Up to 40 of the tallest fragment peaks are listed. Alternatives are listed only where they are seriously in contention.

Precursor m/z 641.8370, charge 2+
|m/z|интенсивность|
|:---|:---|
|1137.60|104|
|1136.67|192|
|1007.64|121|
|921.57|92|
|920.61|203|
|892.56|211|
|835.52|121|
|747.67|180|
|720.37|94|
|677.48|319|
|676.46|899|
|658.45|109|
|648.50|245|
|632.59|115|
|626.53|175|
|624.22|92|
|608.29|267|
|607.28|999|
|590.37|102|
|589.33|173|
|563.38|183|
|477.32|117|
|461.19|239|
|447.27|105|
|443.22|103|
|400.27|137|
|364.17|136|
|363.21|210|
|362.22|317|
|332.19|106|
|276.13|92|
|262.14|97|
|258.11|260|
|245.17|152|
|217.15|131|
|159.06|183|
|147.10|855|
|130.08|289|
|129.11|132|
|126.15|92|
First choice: KASIYIPFSEQ
Confidence: almost certain, 99%
Next best: n/a
Modified residues: none
Theoretical neutral mass: 1281.6605 Da
Explained intensity: 70%
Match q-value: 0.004
Order not shown by the fragments: K1-I4, P7-F8
Peak labels: 129.11 = y1-H2O; 130.08 = y1-NH3; 147.10 = y1; 258.11 = y2-H2O; 276.13 = y2; 363.21 = y3; 400.27 = b4; 563.38 = b5; 589.33 = y5-H2O; 607.28 = y5; 608.29 = y5 13C; 648.50 = a6; 658.45 = b6-H2O; 676.46 = b6; 677.48 = b6 13C; 720.37 = y6; 892.56 = a8; 920.61 = b8; 921.57 = b8 13C; 1007.64 = b9; 1136.67 = b10

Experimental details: Recorded for this sample: organism: Ruminiclostridium cellulolyticum + Desulfovibrio vulgaris + Methanospirillum hungatei + Methanosaeta concilii; strain: H10 + Hildenborough + JF-1 + GP6; material: cells (quad-culture cell pellet); medium: modified VM medium with 10 g/L cellulose. The digest was prepared with trypsin. Fragmentation by HCD; spectra measured on LTQ Orbitrap Elite. Fragment m/z values are accurate only to about 0.5.